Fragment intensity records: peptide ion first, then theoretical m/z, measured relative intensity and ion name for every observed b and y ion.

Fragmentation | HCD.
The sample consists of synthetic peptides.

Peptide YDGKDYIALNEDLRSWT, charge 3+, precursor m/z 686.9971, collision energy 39
120.07   37 (y1+); 279.10   34 (b2+);
306.14   4 (y2+); 336.12   6 (b3+);
464.21   15 (b4+); 549.28   22 (y4+);
579.24   34 (b5+); 662.36   100 (y5+);
742.30   25 (b6+); 777.39   35 (y6+);
855.39   16 (b7+); 906.43   24 (y7+);
926.43   20 (b8+); 1020.47   45 (y8+);
1133.56   8 (y9+); 1204.60   5 (y10+)

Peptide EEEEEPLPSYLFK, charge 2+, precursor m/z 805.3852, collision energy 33
147.11   15 (y1+); 259.09   75 (b2+);
294.18   14 (y2+); 377.71   3 (y6++);
388.14   24 (b3+); 407.27   10 (y3+);
434.25   2 (y7++); 482.78   3 (y8++);
517.18   8 (b4+); 570.33   7 (y4+);
646.22   3 (b5+); 657.36   5 (y5+);
754.41   100 (y6+); 856.36   2 (b7+);
867.50   8 (y7+); 964.55   98 (y8+);
1093.59   14 (y9+); 1222.64   10 (y10+);
1316.59   1 (b11+); 1351.68   5 (y11+);
1480.72   1 (y12+)

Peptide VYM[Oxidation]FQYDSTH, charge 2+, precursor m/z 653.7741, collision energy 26
156.08   22 (y1+); 257.12   6 (y2+);
263.14   37 (b2+); 344.16   17 (y3+);
410.17   54 (b3+); 449.19   1 (y7++);
459.18   24 (y4+); 522.71   49 (y8++);
557.24   6 (b4+); 604.24   58 (y9++);
622.25   63 (y5+); 685.30   6 (b5+);
750.31   30 (y6+); 848.36   3 (b6+);
897.37   100 (y7+); 963.39   2 (b7+);
1044.41   60 (y8+); 1207.47   6 (y9+)

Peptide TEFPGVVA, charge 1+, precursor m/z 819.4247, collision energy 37
189.12   18 (y2+); 231.10   100 (b2+);
288.19   3 (y3+); 378.17   17 (b3+);
442.27   41 (y5+); 532.24   5 (b5+);
589.33   4 (y6+); 631.31   7 (b6+)

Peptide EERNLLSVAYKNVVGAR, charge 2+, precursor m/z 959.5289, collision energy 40
175.12   100 (y1+); 246.16   10 (y2+);
259.09   13 (b2+); 303.18   33 (y3+);
402.25   23 (y4+); 415.19   38 (b3+);
471.26   5 (b8++); 501.31   15 (y5+);
529.24   19 (b4+); 615.36   27 (y6+);
642.32   13 (b5+); 652.35   4 (b11++);
709.38   33 (b12++); 743.45   26 (y7+);
755.40   16 (b6+); 758.91   6 (b13++);
830.49   36 (y15++); 842.44   23 (b7+);
895.01   40 (y16++); 906.52   29 (y8+);
941.51   24 (b8+); 977.55   65 (y9+);
1012.54   50 (b9+); 1076.62   31 (y10+);
1163.65   91 (y11+); 1175.61   40 (b10+);
1276.74   51 (y12+); 1303.70   13 (b11+);
1389.82   26 (y13+); 1417.74   6 (b12+);
1503.86   22 (y14+)

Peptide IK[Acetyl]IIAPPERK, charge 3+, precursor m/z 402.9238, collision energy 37
147.11   2 (y1+); 265.16   6 (y4++);
284.20   98 (b2+); 303.21   11 (y2+);
313.68   18 (y5++); 397.28   63 (b3+);
432.26   6 (y3+); 510.36   10 (b4+);
529.31   100 (y4+); 581.40   2 (b5+);
626.36   38 (y5+); 697.40   16 (y6+);
810.48   10 (y7+)

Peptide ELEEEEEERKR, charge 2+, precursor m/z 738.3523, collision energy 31
175.12   100 (y1+); 243.13   15 (b2+);
303.21   15 (y2+); 359.20   13 (y5++);
372.18   5 (b3+); 423.73   18 (y6++);
459.32   26 (y3+); 488.25   37 (y7++);
501.22   4 (b4+); 552.77   45 (y8++);
588.36   24 (y4+); 617.29   17 (y9++);
630.26   6 (b5+); 673.83   59 (y10++);
759.30   5 (b6+); 846.44   6 (y6+);
975.49   5 (y7+); 1173.49   14 (b9+);
1301.59   71 (b10+)

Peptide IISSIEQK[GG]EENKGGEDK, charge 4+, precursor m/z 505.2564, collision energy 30
147.11   13 (y1+); 227.18   28 (b2+);
262.14   22 (y2+); 314.21   3 (b3+);
317.16   2 (y6++); 374.19   9 (y7++);
401.24   2 (b4+); 438.71   4 (y8++);
448.20   5 (y4+); 502.23   3 (y12+++);
503.23   10 (y9++); 505.23   30 (y5+);
539.93   20 (y13+++); 568.94   8 (y14+++);
597.95   28 (y15+++); 624.30   42 (y10++);
633.32   6 (y6+); 635.64   4 (y16+++);
688.33   35 (y11++); 693.35   2 (b11++);
747.36   8 (y7+); 752.85   100 (y12++);
809.39   49 (y13++); 852.91   33 (y14++);
876.41   7 (y8+); 896.42   36 (y15++);
1005.45   9 (y9+); 1247.59   2 (y10+)

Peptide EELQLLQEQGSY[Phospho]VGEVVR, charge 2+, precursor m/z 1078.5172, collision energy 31
175.12   21 (y1+); 259.09   24 (b2+);
274.19   12 (y2+); 372.18   12 (b3+);
373.26   12 (y3+); 500.24   29 (b4+);
559.32   43 (y5+); 613.32   30 (b5+);
658.39   23 (y6+); 726.40   10 (b6+);
901.42   12 (y7+); 988.45   23 (y8+);
1045.47   100 (y9+); 1302.57   35 (y11+);
1543.72   46 (y13+); 1656.80   10 (y14+)

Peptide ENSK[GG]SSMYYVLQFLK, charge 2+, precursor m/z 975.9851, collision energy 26
147.11   9 (y1+); 260.20   15 (y2+);
407.27   29 (y3+); 535.32   30 (y4+);
573.26   9 (b4+); 648.41   36 (y5+);
747.48   25 (y6+); 810.93   19 (y12++);
854.44   49 (y13++); 878.37   15 (b7+);
910.54   37 (y7+); 1073.60   37 (y8+);
1204.64   22 (y9+); 1291.68   56 (y10+);
1303.56   15 (b10+); 1378.71   100 (y11+)

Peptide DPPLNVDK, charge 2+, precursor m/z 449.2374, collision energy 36
147.11   26 (y1+); 213.09   23 (b2+);
262.14   44 (y2+); 310.14   6 (b3+);
343.20   17 (y6++); 361.21   21 (y3+);
391.72   12 (y7++); 475.25   48 (y4+);
588.34   33 (y5+); 636.34   6 (b6+);
685.39   100 (y6+); 782.44   2 (y7+)

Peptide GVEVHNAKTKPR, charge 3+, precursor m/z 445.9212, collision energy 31
157.10   23 (b2+); 175.12   15 (y1+);
272.17   9 (y2+); 286.14   9 (b3+);
350.73   3 (y6++); 400.27   4 (y3+);
407.75   9 (y7++); 476.28   62 (y8++);
501.31   15 (y4+); 525.81   39 (y9++);
581.32   44 (b11++); 590.33   100 (y10++);
629.41   6 (y5+); 700.45   10 (y6+);
814.49   19 (y7+); 951.55   3 (y8+)

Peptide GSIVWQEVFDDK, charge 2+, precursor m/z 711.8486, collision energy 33
145.06   2 (b2+); 147.11   100 (y1+);
258.14   41 (b3+); 262.14   25 (y2+);
357.21   16 (b4+); 377.17   21 (y3+);
524.24   40 (y4+); 533.75   3 (y8++);
623.30   22 (y5+); 752.35   28 (y6+);
880.40   26 (y7+); 1066.48   70 (y8+);
1165.55   22 (y9+)